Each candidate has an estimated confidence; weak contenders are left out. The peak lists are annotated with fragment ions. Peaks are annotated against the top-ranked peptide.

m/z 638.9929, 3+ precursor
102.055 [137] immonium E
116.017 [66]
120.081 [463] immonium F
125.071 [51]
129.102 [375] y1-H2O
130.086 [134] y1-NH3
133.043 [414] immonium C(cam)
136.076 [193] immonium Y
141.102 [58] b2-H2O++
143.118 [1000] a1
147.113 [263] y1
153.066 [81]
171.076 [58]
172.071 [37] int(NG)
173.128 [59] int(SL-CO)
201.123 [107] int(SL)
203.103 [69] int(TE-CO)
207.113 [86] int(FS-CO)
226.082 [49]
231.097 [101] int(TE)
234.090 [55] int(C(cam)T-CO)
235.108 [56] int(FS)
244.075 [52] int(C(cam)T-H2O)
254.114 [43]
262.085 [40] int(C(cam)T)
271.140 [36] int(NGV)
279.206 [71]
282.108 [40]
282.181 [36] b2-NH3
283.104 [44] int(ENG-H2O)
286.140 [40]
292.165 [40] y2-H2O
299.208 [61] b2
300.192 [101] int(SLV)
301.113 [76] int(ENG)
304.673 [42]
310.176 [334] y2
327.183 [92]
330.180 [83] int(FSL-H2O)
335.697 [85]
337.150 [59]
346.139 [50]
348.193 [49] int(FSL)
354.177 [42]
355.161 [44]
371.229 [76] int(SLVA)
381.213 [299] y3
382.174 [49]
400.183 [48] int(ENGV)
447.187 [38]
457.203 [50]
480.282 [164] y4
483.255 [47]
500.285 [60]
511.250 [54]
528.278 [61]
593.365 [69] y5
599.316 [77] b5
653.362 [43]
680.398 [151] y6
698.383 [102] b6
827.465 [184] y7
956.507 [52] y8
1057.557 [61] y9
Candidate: (cam)-IKENGVC(cam)TEFSLVAYK
Reliability: 65%
Not ruled out: IK(cam)ENGVC(cam)TEFSLVAYK (prob. 5%)
The fragments leave the site open.
Observed mass: 1913.957 Da

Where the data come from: Species: Rattus norvegicus. Scent marks, urine or clitoral gland extracts diluted in 25 mM ammonium bicarbonate, in-solution trypsin digestion; nanoLC C18 (50 cm) 3-40% acetonitrile gradient, Q Exactive or Q Exactive HF, DDA top-10 HCD, label-free quantification. Conditions of this sample: method: nanoLC-MS/MS, data-dependent acquisition, label-free. Digestion was done with trypsin.